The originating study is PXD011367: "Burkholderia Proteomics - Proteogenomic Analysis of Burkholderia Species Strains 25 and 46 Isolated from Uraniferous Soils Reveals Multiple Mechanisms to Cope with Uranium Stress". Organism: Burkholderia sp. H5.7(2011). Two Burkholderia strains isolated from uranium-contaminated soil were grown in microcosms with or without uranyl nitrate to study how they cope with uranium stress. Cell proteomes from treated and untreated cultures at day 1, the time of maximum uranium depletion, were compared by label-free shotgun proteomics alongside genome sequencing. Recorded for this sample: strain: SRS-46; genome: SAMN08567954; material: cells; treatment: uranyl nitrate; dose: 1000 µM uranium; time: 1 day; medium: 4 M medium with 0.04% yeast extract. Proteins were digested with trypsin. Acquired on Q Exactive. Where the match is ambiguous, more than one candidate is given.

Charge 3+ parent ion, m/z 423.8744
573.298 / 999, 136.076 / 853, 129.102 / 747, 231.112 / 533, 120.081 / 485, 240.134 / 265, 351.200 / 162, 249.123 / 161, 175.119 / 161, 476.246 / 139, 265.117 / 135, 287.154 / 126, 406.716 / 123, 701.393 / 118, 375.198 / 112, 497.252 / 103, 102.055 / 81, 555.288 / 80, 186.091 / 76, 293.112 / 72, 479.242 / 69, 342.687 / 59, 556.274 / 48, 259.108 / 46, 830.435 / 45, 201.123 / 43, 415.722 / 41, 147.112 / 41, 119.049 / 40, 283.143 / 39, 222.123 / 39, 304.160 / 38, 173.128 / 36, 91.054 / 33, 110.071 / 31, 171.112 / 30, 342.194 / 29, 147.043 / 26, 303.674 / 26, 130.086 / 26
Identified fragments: y1 = 175.12; y2 = 304.16; y3 = 375.20; y4 = 476.25; y5 = 573.30; y5(2+) = 287.15; y6 = 701.39; y6(2+) = 351.20; y7 = 830.44; y7(2+) = 415.72; y8(2+) = 497.25; y5-18 = 555.29; y5-17 = 556.27; y6-18(2+) = 342.19; y6-17(2+) = 342.69; y7-18(2+) = 406.72; b2-18 = 259.11; a1 = 102.06; a2 = 249.12; internal YE-28 = 265.12; internal YE = 293.11; immonium F = 120.08; immonium Y = 136.08
Candidates, best first:
  EFYEKPTAER, near certain
Mods: none
Formula: C57H84N14O19
Calculated mass: 1268.6037 Da
Precursor mass error: -1.8 ppm
Intensity explained: 67%
Bonds covered: 8 of 9
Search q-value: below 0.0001